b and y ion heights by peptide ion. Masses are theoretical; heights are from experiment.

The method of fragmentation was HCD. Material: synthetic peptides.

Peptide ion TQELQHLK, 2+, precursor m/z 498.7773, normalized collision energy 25
767.441  1.000 <y6>
638.398  0.234 <y5>
525.314  0.169 <y4>
448.253  0.154 <y7(2+)>
397.256  0.153 <y3>
359.156  0.121 <b3>
260.197  0.083 <y2>
230.114  0.726 <b2>
147.113  0.201 <y1>

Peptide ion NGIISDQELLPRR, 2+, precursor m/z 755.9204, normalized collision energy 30
1336.722  0.046 <b12>
1226.685  0.037 <y10>
1113.601  0.147 <y9>
1083.568  0.036 <b10>
970.484  0.044 <b9>
911.542  0.264 <y7>
670.388  0.037 <y11(2+)>
654.441  0.084 <y5>
613.846  0.114 <y10(2+)>
600.299  0.052 <b6>
557.304  0.038 <y9(2+)>
456.275  1.000 <y7(2+)>
428.273  0.118 <y3>
398.240  0.082 <b4>
285.156  0.437 <b3>
175.119  0.222 <y1>
172.072  0.140 <b2>

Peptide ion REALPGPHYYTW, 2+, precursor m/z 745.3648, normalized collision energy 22
1204.579  0.017 <y10>
1184.585  0.078 <b10>
1020.457  0.365 <y8>
923.405  0.034 <y7>
866.383  0.042 <y6>
858.458  0.165 <b8>
769.330  0.018 <y5>
643.320  1.000 <b11(2+)>
632.271  0.057 <y4>
624.346  0.048 <b6>
592.796  0.811 <b10(2+)>
567.325  0.025 <b5>
511.264  0.438 <b9(2+)>
470.272  0.416 <b4>
469.208  0.062 <y3>
429.733  0.182 <b8(2+)>
357.188  0.025 <b3>
306.145  0.101 <y2>
286.151  0.016 <b2>
205.097  0.030 <y1>

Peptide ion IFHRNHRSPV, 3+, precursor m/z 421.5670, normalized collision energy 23
709.374  0.012 <y6>
595.331  0.012 <y5>
575.305  0.973 <y9(2+)>
524.781  0.015 <b8(2+)>
501.771  1.000 <y8(2+)>
481.265  0.012 <b7(2+)>
458.272  0.010 <y4>
433.241  0.066 <y7(2+)>
403.214  0.008 <b6(2+)>
398.219  0.016 <b3>
334.685  0.006 <b5(2+)>
302.171  0.008 <y3>
298.169  0.015 <y5(2+)>
261.160  0.053 <b2>
215.139  0.016 <y2>

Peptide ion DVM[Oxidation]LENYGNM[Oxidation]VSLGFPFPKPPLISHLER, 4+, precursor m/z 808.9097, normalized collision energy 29
1286.758  0.150 <y11>
1199.471  0.069 <b10>
1176.630  0.097 <y21(2+)>
1148.120  0.052 <y20(2+)>
1061.610  0.506 <y9>
1052.435  0.053 <b9>
1017.580  0.289 <y18(2+)>
968.046  1.000 <y17(2+)>
964.557  0.097 <y8>
924.530  0.348 <y16(2+)>
881.371  0.135 <b7>
877.125  0.038 <y23(3+)>
867.988  0.965 <y15(2+)>
839.477  0.310 <y14(2+)>
839.110  0.068 <y22(3+)>
765.943  0.995 <y13(2+)>
754.421  0.035 <y6>
727.734  0.028 <y19(3+)>
718.308  0.079 <b6>
717.417  0.059 <y12(2+)>
645.700  0.022 <y17(3+)>
643.883  0.396 <y11(2+)>
641.337  0.060 <y5>
616.689  0.043 <y16(3+)>
604.265  0.225 <b5>
595.356  0.035 <y10(2+)>
559.987  0.056 <y14(3+)>
554.305  0.040 <y4>
531.309  0.628 <y9(2+)>
510.965  0.134 <y13(3+)>
475.222  0.243 <b4>
417.246  0.021 <y3>
362.138  0.936 <b3>
215.103  0.191 <b2>
175.119  0.125 <y1>

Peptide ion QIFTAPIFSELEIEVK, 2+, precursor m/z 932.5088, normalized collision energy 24
1622.868  0.131 <y14>
1475.799  0.104 <y13>
1374.751  0.140 <y12>
1303.714  1.000 <y11>
1247.667  0.004 <b11>
1206.662  0.025 <y10>
1093.578  0.104 <y9>
946.509  0.070 <y8>
918.508  0.004 <b8>
859.477  0.029 <y7>
811.937  0.052 <y14(2+)>
771.440  0.014 <b7>
730.435  0.024 <y6>
687.879  0.044 <y12(2+)>
652.361  0.146 <y11(2+)>
617.350  0.021 <y5>
561.303  0.175 <b5>
490.266  0.079 <b4>
488.308  0.032 <y4>
389.218  0.090 <b3>
375.224  0.038 <y3>
246.181  0.033 <y2>
242.150  0.219 <b2>
147.113  0.014 <y1>

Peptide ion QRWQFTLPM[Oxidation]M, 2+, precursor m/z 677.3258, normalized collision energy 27
960.505  0.981 <b7>
847.421  0.133 <b6>
746.373  0.045 <b5>
599.305  0.049 <b4>
529.283  0.030 <b8(2+)>
507.231  0.079 <y4>
394.146  1.000 <y3>
297.094  0.076 <y2>
150.058  0.022 <y1>

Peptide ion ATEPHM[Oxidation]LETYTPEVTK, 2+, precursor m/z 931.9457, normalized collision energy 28
1615.731  0.042 <b14>
1561.757  0.039 <y13>
1516.662  0.045 <b13>
1464.704  0.033 <y12>
1327.645  0.143 <y11>
1290.567  0.146 <b11>
1189.519  0.074 <b10>
1180.610  0.212 <y10>
1067.526  0.166 <y9>
1026.456  0.044 <b9>
938.483  0.131 <y8>
925.408  0.083 <b8>
896.427  0.030 <y15(2+)>
858.893  0.012 <b15(2+)>
845.903  0.055 <y14(2+)>
837.435  0.106 <y7>
796.366  0.065 <b7>
781.382  1.000 <y13(2+)>
758.835  0.024 <b13(2+)>
732.856  0.180 <y12(2+)>
683.282  0.082 <b6>
674.372  0.117 <y6>
645.787  0.013 <b11(2+)>
573.324  0.414 <y5>
536.246  0.109 <b5>
476.271  0.011 <y4>
347.229  0.124 <y3>
302.135  0.010 <b3>
248.160  0.271 <y2>
173.092  0.013 <b2>
147.113  0.082 <y1>

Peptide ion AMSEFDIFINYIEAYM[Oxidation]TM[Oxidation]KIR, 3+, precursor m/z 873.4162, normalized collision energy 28
1564.750  0.282 <y12>
1208.582  0.635 <y19(2+)>
1174.559  0.357 <y9>
1100.544  0.939 <y17(2+)>
1045.517  0.272 <y8>
1027.010  0.905 <y16(2+)>
974.480  0.247 <y7>
969.497  0.649 <y15(2+)>
912.955  1.000 <y14(2+)>
839.421  0.610 <y13(2+)>
782.879  0.381 <y12(2+)>
563.333  0.176 <y4>
290.117  0.218 <b3>
203.085  0.525 <b2>
175.119  0.336 <y1>

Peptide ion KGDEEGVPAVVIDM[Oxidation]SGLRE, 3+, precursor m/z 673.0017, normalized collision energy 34
1194.636  0.020 <b12>
1134.582  0.052 <y10>
1081.552  0.261 <b11>
1035.514  0.182 <y9>
982.484  0.782 <b10>
936.445  0.503 <y8>
935.472  0.019 <b18(2+)>
883.416  0.904 <b9>
823.361  0.694 <y7>
715.326  1.000 <b7>
708.334  0.309 <y6>
616.257  0.102 <b6>
561.299  0.365 <y5>
559.236  0.062 <b5>
518.261  0.025 <y9(2+)>
491.746  0.030 <b10(2+)>
474.267  0.198 <y4>
468.726  0.063 <y8(2+)>
442.211  0.084 <b9(2+)>
430.193  0.033 <b4>
417.246  0.052 <y3>
412.184  0.054 <y7(2+)>
406.693  0.152 <b8(2+)>
358.167  0.041 <b7(2+)>
354.671  0.032 <y6(2+)>
304.162  0.146 <y2>
301.151  0.052 <b3>
148.060  0.265 <y1>

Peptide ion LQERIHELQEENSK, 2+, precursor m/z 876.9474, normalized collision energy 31
1606.782  0.082 <b13>
1519.750  0.213 <b12>
1511.745  0.071 <y12>
1405.707  0.620 <b11>
1382.702  0.055 <y11>
1276.664  0.547 <b10>
1226.601  0.070 <y10>
1147.622  0.656 <b9>
1113.517  0.172 <y9>
1019.563  0.723 <b8>
976.458  0.305 <y8>
906.479  1.000 <b7>
847.416  0.558 <y7>
820.405  0.109 <y13(2+)>
803.895  0.668 <b13(2+)>
777.437  0.695 <b6>
760.379  0.786 <b12(2+)>
756.376  0.164 <y12(2+)>
734.332  0.306 <y6>
703.357  0.664 <b11(2+)>
691.855  0.179 <y11(2+)>
640.378  0.293 <b5>
638.836  0.604 <b10(2+)>
606.273  0.474 <y5>
574.315  0.321 <b9(2+)>
527.294  0.275 <b4>
510.285  0.182 <b8(2+)>
477.230  0.463 <y4>
453.743  0.172 <b7(2+)>
371.193  0.073 <b3>
348.188  0.683 <y3>
242.150  0.177 <b2>
234.145  0.447 <y2>
147.113  0.179 <y1>

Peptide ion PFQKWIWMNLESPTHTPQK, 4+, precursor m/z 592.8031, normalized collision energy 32
1251.633  0.148 <y11>
1137.590  0.152 <y10>
1024.506  0.456 <y9>
986.525  0.162 <b7>
895.463  0.807 <y8>
841.422  0.194 <y14(2+)>
808.431  0.809 <y7>
800.445  0.490 <b6>
784.880  0.397 <y13(2+)>
711.378  0.267 <y6>
691.840  0.657 <y12(2+)>
687.361  0.447 <b5>
626.320  0.539 <y11(2+)>
616.308  0.274 <b9(2+)>
610.331  0.277 <y5>
569.299  0.429 <y10(2+)>
559.286  0.302 <b8(2+)>
512.757  0.276 <y9(2+)>
501.282  0.356 <b4>
493.766  0.340 <b7(2+)>
473.272  0.429 <y4>
448.235  0.525 <y8(2+)>
404.719  0.436 <y7(2+)>
400.726  0.189 <b6(2+)>
373.187  0.432 <b3>
372.224  1.000 <y3>
344.184  0.141 <b5(2+)>
305.669  0.122 <y5(2+)>
245.128  0.516 <b2>
147.113  0.684 <y1>

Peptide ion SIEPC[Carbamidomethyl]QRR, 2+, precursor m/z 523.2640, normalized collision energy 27
871.409  0.106 <b7>
716.362  0.117 <y5>
423.206  0.136 <y6(2+)>
358.685  1.000 <y5(2+)>
330.166  0.077 <b3>
201.123  0.217 <b2>
175.119  0.160 <y1>